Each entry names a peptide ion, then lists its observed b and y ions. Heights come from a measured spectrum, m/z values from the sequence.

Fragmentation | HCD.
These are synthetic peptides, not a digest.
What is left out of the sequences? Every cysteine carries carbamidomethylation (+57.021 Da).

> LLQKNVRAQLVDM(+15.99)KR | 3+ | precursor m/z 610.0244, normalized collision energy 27
175.119  158 = y1+
227.175  184 = b2+
355.234  105 = b3+
426.774  26 = b7++
450.249  79 = y3+
526.322  26 = b9++
566.816  53 = y9++
582.864  53 = b10++
616.351  131 = y10++
664.345  53 = y5+
673.372  500 = y11++
689.912  105 = b12++
737.420  736 = y12++
801.449  999 = y13++
827.477  53 = b14++
857.991  79 = y14++

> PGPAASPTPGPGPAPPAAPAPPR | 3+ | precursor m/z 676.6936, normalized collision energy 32
155.081  90 = b2+
175.119  100 = y1+
252.134  40 = b3+
269.161  60 = y5++
304.679  10 = y6++
323.171  130 = b4+
369.224  60 = y3+
388.724  130 = y8++
394.208  120 = b5+
437.251  999 = y9++
440.262  20 = y4+
481.241  100 = b6+
521.296  20 = y11++
537.314  280 = y5+
578.293  30 = b7+
598.333  60 = y13++
608.352  70 = y6+
626.844  30 = y14++
675.370  130 = y15++
679.341  130 = b8+
776.441  360 = y8+
833.415  100 = b10+
873.494  609 = y9+
930.468  20 = b11+
944.531  40 = y10+
987.489  200 = b12+
1041.584  70 = y11+
1098.605  30 = y12+
1155.579  220 = b14+

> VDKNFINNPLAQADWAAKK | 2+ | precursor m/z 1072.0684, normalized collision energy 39
147.113  440 = y1+
215.103  190 = b2+
275.208  789 = y2+
343.198  250 = b3+
346.245  509 = y3+
417.282  400 = y4+
457.241  939 = b4+
603.361  809 = y5+
604.309  430 = b5+
717.393  260 = b6+
718.388  509 = y6+
789.425  470 = y7+
831.436  180 = b7+
917.484  280 = y8+
988.521  500 = y9+
1101.605  160 = y10+
1198.658  999 = y11+
1312.701  210 = y12+
1426.744  300 = y13+
1540.775  120 = b14+

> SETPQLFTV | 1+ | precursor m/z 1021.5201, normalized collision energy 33
217.082  757 = b2+
219.134  526 = y2+
318.130  810 = b3+
366.202  105 = y3+
415.182  95 = b4+
479.286  74 = y4+
543.241  715 = b5+
607.345  63 = y5+
656.325  778 = b6+
704.398  999 = y6+
803.393  210 = b7+
805.445  95 = y7+
904.441  53 = b8+

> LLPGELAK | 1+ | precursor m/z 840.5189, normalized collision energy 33
147.113  20 = y1+
218.150  30 = y2+
227.175  20 = b2+
331.234  100 = y3+
460.277  40 = y4+
510.292  50 = b5+
517.298  30 = y5+
614.351  999 = y6+
623.376  30 = b6+
694.413  20 = b7+
727.435  40 = y7+